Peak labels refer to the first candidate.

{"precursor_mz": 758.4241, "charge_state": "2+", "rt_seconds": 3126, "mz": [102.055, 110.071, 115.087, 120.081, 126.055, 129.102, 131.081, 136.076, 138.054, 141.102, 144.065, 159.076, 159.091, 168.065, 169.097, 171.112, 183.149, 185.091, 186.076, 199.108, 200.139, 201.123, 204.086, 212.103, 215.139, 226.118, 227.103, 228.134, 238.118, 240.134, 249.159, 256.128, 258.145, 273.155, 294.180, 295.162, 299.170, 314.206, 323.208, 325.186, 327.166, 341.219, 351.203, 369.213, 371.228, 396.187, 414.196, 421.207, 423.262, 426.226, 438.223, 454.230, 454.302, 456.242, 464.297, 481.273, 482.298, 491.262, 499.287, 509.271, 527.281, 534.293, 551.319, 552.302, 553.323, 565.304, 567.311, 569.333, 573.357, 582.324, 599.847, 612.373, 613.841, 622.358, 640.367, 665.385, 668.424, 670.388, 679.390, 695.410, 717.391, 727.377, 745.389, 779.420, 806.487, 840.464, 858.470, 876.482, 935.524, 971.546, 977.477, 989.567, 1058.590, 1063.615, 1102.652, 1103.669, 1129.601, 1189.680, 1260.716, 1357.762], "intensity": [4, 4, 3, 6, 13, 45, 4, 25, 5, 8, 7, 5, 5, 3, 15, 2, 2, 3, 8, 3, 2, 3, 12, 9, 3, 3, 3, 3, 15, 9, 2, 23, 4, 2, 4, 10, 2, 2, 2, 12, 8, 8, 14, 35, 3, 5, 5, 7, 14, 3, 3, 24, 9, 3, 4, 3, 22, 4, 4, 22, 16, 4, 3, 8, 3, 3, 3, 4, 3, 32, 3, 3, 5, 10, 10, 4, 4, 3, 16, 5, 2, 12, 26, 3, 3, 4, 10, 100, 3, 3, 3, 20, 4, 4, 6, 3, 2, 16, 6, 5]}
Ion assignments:
295.162	y2
423.262	y3
552.302	y4
665.385	y5
779.420	y6
876.482	y7
989.567	y8
1102.652	y9
1189.680	y10
1260.716	y11
1357.762	y12
679.390	y12²⁺
159.076	b2
256.128	b3
327.166	b4
414.196	b5
527.281	b6
640.367	b7
534.293	y4-H2O
858.470	y7-H2O
971.546	y8-H2O
670.388	y12-H2O²⁺
238.118	b3-H2O
396.187	b5-H2O
509.271	b6-H2O
622.358	b7-H2O
131.081	a2
228.134	a3
299.170	a4
499.287	a6
612.373	a7
141.102	int. PA-CO
169.097	int. PA
185.091	int. SP
201.123	int. SL
212.103	int. PN
240.134	int. EK-H2O
258.145	int. EK
314.206	int. SLI
325.186	int. IPN
369.213	int. PASL
371.228	int. IEK
421.207	int. EKY
454.230	int. PNIE
482.298	int. PASLI
582.324	int. PNIEK
745.389	int. PNIEKY
102.055	immonium E
136.076	immonium Y
Matches:
  ASPASLIPNIEKYL (firm)
Elemental formula: C70H114N16O21 | Monoisotopic mass: 1514.8344 Da | Bonds covered: 11 of 13 | Protein: Glutathione peroxidase (LOC103505868, A0A1S3CVB6) | Protein positions: 153-166 | Order not fixed by the main ion series: A1-S2, Y13-L14

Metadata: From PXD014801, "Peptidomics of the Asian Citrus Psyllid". The sample was prepared from Diaphorina citri. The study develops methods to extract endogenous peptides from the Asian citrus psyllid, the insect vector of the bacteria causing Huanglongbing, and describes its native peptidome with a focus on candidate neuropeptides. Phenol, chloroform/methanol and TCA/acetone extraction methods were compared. Digestion: none; peptides measured without protease treatment. These spectra were measured on Orbitrap Fusion Lumos.